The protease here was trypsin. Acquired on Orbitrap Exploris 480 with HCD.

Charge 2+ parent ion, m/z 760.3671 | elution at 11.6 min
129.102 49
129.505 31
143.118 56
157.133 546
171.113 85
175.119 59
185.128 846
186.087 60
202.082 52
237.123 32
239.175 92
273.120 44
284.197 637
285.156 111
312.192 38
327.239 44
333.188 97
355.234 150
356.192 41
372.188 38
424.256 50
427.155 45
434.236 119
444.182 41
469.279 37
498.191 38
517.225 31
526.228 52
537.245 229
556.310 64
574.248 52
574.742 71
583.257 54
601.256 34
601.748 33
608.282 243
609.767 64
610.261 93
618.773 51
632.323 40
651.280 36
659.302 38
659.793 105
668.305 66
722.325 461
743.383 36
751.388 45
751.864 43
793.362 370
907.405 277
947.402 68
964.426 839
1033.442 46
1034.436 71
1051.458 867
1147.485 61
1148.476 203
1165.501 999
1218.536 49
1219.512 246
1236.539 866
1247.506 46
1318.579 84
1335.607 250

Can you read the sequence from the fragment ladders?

The precursor has m/z 760.3671 and charge 2+, which gives a neutral mass of 1518.720 Da.

Stepping through the y ions from the C-terminus, beginning from water plus a proton (19.018):
y1 175.119: +156.101 = R
y3 333.188: +158.069 = tentatively A + S, or G + T, order unknown
y4 434.236: +101.048 = T
y5 537.245: +103.009 = C
y6 608.282: +71.037 = A
y7 722.325: +114.043 = N
y8 793.362: +71.037 = A
y9 907.405: +114.043 = N
y10 964.426: +57.021 = G
y11 1051.458: +87.032 = S
y12 1165.501: +114.043 = N
y13 1236.539: +71.038 = A
y14 1335.607: +99.068 = V
Step from the final y ion to the whole peptide (MH+): 184.12 = tentatively A + L/I, order unknown

b ions, from the N-terminus, starting at a proton (1.007):
b2 185.128: +184.121 = tentatively A + L/I, order unknown
b3 284.197: +99.069 = V
b4 355.234: +71.037 = A
b5 469.279: +114.045 = N
b6 556.310: +87.031 = S

So far the sequence reads {184.121}VANSGNANACT{158.069}R, with masses in place of the unread parts.

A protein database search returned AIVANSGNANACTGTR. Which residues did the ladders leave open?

AI accounts for the 184.121 gap (calc. 184.121).
GT accounts for the 158.069 gap (calc. 158.069).
The peptide's calculated mass is 1518.721 Da.

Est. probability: 99%
Ions assigned: 143.118 int(VA-CO) | 157.133 a2 | 171.113 int(VA) | 175.119 y1 | 185.128 b2 | 186.087 int(AN) | 202.082 int(NS) | 273.120 int(ANS) | 284.197 b3 | 285.156 int(VAN) | 327.239 a4 | 333.188 y3 | 355.234 b4 | 372.188 int(VANS) | 434.236 y4 | 469.279 b5 | 517.225 y11-H2O^2+ | 526.228 y11^2+ | 537.245 y5 | 556.310 b6 | 574.248 y12-H2O^2+ | 574.742 y12-NH3^2+ | 583.257 y12^2+ | 608.282 y6 | 609.767 y13-H2O^2+ | 610.261 y13-NH3^2+ | 618.773 y13^2+ | 659.302 y14-H2O^2+ | 659.793 y14-NH3^2+ | 668.305 y14^2+ | 722.325 y7 | 793.362 y8 | 907.405 y9 | 947.402 y10-NH3 | 964.426 y10 | 1033.442 y11-H2O | 1034.436 y11-NH3 | 1051.458 y11 | 1147.485 y12-H2O | 1148.476 y12-NH3 | 1165.501 y12 | 1218.536 y13-H2O | 1219.512 y13-NH3 | 1236.539 y13 | 1318.579 y14-NH3 | 1335.607 y14